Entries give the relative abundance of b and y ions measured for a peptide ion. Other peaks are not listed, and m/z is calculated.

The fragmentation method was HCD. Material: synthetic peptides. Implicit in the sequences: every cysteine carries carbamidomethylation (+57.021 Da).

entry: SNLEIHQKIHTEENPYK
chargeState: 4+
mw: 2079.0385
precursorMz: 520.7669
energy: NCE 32
m/z;Abund;label
147.113;0.360;y1
202.082;0.800;b2
204.118;0.050;y3^2
310.176;0.110;y2
315.166;0.060;b3
407.229;0.340;y3
440.706;0.030;y7^2
508.592;0.600;y12^3
521.272;0.230;y4
546.286;0.680;y13^3
557.293;0.030;b5
558.613;0.020;b14^3
565.777;0.060;y9^2
589.300;0.340;y14^3
600.828;0.010;b10^2
626.995;1.000;y15^3
629.825;0.130;y10^2
650.314;0.160;y5
665.009;0.190;y16^3
693.854;0.220;y11^2
694.352;0.200;b6
715.873;0.010;b12^2
762.384;0.490;y12^2
779.357;0.150;y6
818.926;0.190;y13^2
837.416;0.060;b14^2
880.405;0.280;y7
883.447;0.120;y14^2
1017.464;0.140;y8
1130.548;0.050;y9
1258.643;0.030;y10
1386.701;0.010;y11

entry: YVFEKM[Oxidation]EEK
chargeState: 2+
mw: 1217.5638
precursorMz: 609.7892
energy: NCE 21
m/z;Abund;label
147.113;0.120;y1
263.139;0.490;b2
276.155;0.310;y2
405.198;0.030;y3
410.207;0.060;b3
478.723;1.000;y7^2
528.258;0.180;y8^2
536.736;0.020;b8^2
539.250;0.100;b4
552.233;0.100;y4
667.345;0.030;b5
680.328;0.150;y5
809.371;0.130;y6
943.423;0.200;b7
956.439;0.620;y7
1072.466;0.110;b8

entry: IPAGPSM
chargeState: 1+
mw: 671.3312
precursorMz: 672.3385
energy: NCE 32
m/z;Abund;label
211.144;0.160;b2
237.090;0.160;y2
282.181;0.160;b3
334.143;1.000;y3
339.203;0.220;b4
391.165;0.870;y4
436.255;0.070;b5
462.202;0.420;y5

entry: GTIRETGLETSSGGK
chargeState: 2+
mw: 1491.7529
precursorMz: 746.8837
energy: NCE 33
m/z;Abund;label
147.113;0.460;y1
204.134;0.680;y2
261.156;1.000;y3
348.188;0.690;y4
428.262;0.140;b4
435.220;0.470;y5
536.267;0.550;y6
557.304;0.100;b5
658.352;0.160;b6
665.310;0.230;y7
667.849;0.080;y13^2
715.373;0.230;b7
718.373;0.060;y14^2
828.457;0.520;b8
835.416;0.160;y9
936.463;0.190;y10
957.500;0.810;b9
1058.548;0.270;b10
1065.506;0.220;y11
1145.580;0.280;b11
1232.612;0.290;b12
1289.633;0.410;b13
1346.655;0.340;b14

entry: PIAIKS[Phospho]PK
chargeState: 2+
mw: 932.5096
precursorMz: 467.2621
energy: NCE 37
m/z;Abund;label
147.113;0.290;y1
211.144;0.880;b2
244.166;1.000;y2
282.181;0.970;b3
362.194;0.070;y6^2
395.265;0.180;b4
411.164;0.180;y3
418.736;0.030;y7^2
523.360;0.060;b5
539.259;0.130;y4
652.343;0.130;y5
723.380;0.660;y6
836.464;0.180;y7